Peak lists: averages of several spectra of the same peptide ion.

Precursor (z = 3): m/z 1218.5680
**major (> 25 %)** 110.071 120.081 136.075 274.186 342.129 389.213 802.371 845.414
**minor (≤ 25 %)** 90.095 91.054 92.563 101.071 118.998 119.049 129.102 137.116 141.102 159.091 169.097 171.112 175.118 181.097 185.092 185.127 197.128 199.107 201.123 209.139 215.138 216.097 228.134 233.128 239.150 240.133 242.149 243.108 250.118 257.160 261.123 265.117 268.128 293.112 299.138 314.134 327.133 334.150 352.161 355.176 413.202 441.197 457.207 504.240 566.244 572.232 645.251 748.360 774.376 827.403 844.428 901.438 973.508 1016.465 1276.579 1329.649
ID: E(pyro)IPDEVHVDPYLCTYYYEINNQKPPFN(deam)DVR (confidence 90%)
PTMs: cyclisation to pyroglutamate on E1 and deamidation on N27
Calculated monoisotopic mass: 3652.6821 Da
Explained intensity: 73%
Cleavages seen: 13 of 29
Protein: Periplasmic oligopeptide-binding protein OppA (oppA, P23843)
Species: Escherichia coli
Residues whose order the peaks leave open: E1-E5, V6-H7, P10-Y11, L12-I19, N20-Q22, P25-F26
Ions assigned: 274.186 = y2, 845.414 = y7, 136.075 = immonium Y, 342.129 = int(PDE), 110.071 = immonium H, 120.081 = immonium F, 389.213 = y3, 802.371 = b7, 1016.465 = b9, 175.118 = y1, 827.403 = y7-H2O, 748.360 = y6, 1276.579 = b11, 352.161 = int(HVD), 572.232 = int(PPFN(deam)D), 566.244 = b5, 504.240 = y4, 441.197 = int(PDEV), 299.138 = int(YY-CO), 901.438 = b8, 973.508 = y8, 101.071 = immonium Q, 293.112 = int(YE), 197.128 = a2, 327.133 = int(YY), 233.128 = int(PY-CO), 457.207 = int(PPFN(deam)), 261.123 = int(PY), 257.160 = y2-NH3, 1329.649 = y11, 774.376 = a7, 228.134 = int(IN), 265.117 = int(TY), 243.108 = int(NQ)

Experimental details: Organism of origin: Escherichia coli. Fragmentation used: HCD.